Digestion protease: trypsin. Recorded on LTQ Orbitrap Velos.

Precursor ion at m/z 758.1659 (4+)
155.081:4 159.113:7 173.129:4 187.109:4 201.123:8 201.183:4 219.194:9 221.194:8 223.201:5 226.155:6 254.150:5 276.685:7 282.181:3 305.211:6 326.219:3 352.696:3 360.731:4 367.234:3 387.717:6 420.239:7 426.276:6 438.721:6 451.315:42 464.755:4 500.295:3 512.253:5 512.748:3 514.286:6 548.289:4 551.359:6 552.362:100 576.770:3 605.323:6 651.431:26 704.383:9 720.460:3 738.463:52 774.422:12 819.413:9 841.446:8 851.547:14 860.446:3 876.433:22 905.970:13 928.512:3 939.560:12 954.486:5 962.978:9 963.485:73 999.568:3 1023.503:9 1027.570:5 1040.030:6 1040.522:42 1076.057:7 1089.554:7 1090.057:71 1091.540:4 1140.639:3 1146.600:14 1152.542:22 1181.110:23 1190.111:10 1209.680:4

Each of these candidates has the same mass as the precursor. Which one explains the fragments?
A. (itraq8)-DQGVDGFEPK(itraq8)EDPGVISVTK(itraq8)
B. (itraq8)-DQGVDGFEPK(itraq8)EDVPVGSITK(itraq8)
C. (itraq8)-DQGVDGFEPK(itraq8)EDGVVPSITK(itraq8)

Select A ((itraq8)-DQGVDGFEPK(itraq8)EDPGVISVTK(itraq8)).

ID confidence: 0.99
Assignments: 155.081 int(PG), 173.129 int(IS-CO), 201.123 int(IS), 254.150 int(PGV), 276.685 y2 2+, 305.211 whole tag, 326.219 y3 2+, 360.731 y4-H2O 2+, 367.234 int(PGVI), 420.239 b1, 426.276 y5 2+, 451.315 y1, 548.289 b2, 552.362 y2, 605.323 b3, 651.431 y3, 704.383 b4, 720.460 y4-H2O, 738.463 y4, 774.422 int(PK(itraq8)ED), 819.413 b5, 841.446 b10 2+, 851.547 y5, 876.433 b6, 905.970 b11 2+, 939.560 y12 2+, 954.486 b12-H2O 2+, 963.485 b12 2+, 1023.503 b7, 1040.522 b14 2+, 1090.057 b15 2+, 1146.600 b16 2+, 1152.542 b8, 1181.110 b17-H2O 2+, 1190.111 b17 2+